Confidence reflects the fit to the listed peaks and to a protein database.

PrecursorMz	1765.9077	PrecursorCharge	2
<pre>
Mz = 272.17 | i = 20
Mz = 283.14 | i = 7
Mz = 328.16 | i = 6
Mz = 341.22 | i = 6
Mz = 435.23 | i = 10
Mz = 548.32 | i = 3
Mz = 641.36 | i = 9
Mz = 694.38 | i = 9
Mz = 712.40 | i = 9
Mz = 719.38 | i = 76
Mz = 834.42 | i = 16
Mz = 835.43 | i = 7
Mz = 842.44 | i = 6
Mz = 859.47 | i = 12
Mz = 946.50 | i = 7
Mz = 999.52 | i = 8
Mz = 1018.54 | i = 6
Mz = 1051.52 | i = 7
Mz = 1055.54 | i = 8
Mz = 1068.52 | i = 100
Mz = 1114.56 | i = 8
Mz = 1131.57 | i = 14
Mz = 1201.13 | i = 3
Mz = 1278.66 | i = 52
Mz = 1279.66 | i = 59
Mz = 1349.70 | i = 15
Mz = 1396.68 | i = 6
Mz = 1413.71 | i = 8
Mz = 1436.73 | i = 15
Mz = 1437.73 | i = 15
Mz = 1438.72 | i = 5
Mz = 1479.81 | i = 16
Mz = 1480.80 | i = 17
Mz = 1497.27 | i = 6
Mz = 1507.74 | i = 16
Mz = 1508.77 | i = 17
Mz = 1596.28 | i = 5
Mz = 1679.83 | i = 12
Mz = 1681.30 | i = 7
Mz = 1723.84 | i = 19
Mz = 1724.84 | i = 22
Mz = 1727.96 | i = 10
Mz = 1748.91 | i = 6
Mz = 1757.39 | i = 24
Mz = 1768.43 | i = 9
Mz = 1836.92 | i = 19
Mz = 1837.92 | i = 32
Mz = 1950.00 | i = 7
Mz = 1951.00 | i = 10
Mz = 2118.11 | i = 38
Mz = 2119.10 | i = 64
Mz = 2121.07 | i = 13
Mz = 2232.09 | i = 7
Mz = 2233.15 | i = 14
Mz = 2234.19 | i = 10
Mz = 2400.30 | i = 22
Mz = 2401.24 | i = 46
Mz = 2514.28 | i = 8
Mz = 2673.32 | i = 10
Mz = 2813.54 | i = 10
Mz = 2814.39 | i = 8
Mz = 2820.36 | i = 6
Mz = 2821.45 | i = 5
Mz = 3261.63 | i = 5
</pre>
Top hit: VIQAQTAFSANPANPAILSEASAPIPHDGNLYPR
Match confidence: 0.99
Also possible: none close
Modifications: none | Molecular formula: C157H244N44O49 | Calculated mass: 3529.7954 Da | Precursor mass error: +1.5 ppm | Share of listed intensity explained: 70% | Source protein: Syntenin-1 (SDCBP, O00560) | Neutral mass: 3529.801 Da | Stretches of unproven order: V1-Q3, A4-T6, P12-N14, P15-A16, S19-A21, P24-I25, P26-H27, G29-N30, P33-R34
Peaks accounted for: {"272.17": "y(2)", "435.23": "y(3)", "548.32": "y(4)", "719.38": "y(6)", "834.42": "y(7)", "1068.52": "y(9)", "1278.66": "y(11)", "1349.70": "y(12)", "1436.73": "y(13)", "1723.84": "y(16)", "1836.92": "y(17)", "1950.00": "y(18)", "2118.11": "y(20)", "2514.28": "y(24)", "341.22": "b(3)", "641.36": "b(6)", "712.40": "b(7)", "859.47": "b(8)", "946.50": "b(9)", "1131.57": "b(11)", "1413.71": "b(14)", "694.38": "b(7)-H2O", "842.44": "b(8)-NH3", "999.52": "b(10)-H2O", "1114.56": "b(11)-NH3", "1396.68": "b(14)-NH3", "1757.39": "prec-NH3 2+", "283.14": "internal ANP", "328.16": "internal QAQ", "1279.66": "y(11) isotope", "1437.73": "y(13) isotope", "1724.84": "y(16) isotope", "1837.92": "y(17) isotope", "1951.00": "y(18) isotope", "2119.10": "y(20) isotope"}

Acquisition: The sample was prepared from Homo sapiens. Experimental condition: strain: HEK293T; material: virus-like particles; genotype: GAG-unrelated bait (control). Cleavage enzyme: trypsin. Fragmentation was carried out by HCD.